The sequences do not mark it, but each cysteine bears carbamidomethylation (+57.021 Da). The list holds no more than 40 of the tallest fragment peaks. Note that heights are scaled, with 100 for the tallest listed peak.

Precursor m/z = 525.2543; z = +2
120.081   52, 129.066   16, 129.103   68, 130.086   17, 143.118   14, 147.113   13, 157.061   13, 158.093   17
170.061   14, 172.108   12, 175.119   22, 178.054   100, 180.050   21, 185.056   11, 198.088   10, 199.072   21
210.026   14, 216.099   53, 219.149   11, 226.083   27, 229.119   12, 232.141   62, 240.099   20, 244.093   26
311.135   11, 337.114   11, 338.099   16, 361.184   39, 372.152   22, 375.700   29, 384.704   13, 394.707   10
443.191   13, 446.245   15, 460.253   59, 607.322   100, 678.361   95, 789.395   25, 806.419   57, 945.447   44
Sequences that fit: {"NEQAFVEGR": 0.99}
PTMs: none; Calculated mass: 1048.4938 Da; Precursor mass error: +0.3 ppm; Matched intensity: 57%; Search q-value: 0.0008; Precursor neutral mass: 1048.494 Da; Order taken from the database: N1-E2
Ion assignments:
mz,ion
607.32,y(5)
678.36,y(6)
232.14,y(2)
460.25,y(4)
806.42,y(7)
216.10,a(2)
120.08,immonium F
361.18,y(3)
226.08,b(2)-H2O
244.09,b(2)
789.40,y(7)-NH3
372.15,b(3)
175.12,y(1)
158.09,y(1)-NH3
443.19,b(4)
229.12,int VE
394.71,y(7)-H2O++

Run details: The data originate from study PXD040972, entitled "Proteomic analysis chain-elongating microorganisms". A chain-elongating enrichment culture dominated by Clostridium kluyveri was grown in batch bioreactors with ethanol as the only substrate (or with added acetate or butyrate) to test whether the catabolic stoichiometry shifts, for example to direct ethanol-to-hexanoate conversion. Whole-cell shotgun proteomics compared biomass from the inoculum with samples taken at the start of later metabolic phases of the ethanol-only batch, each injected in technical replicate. Conditions of this sample: organism: Clostridium kluyveri-dominated enrichment culture; material: cell pellet; medium: mineral medium. The enzyme used for digestion was trypsin. Instrument: Q Exactive (fragmentation by HCD).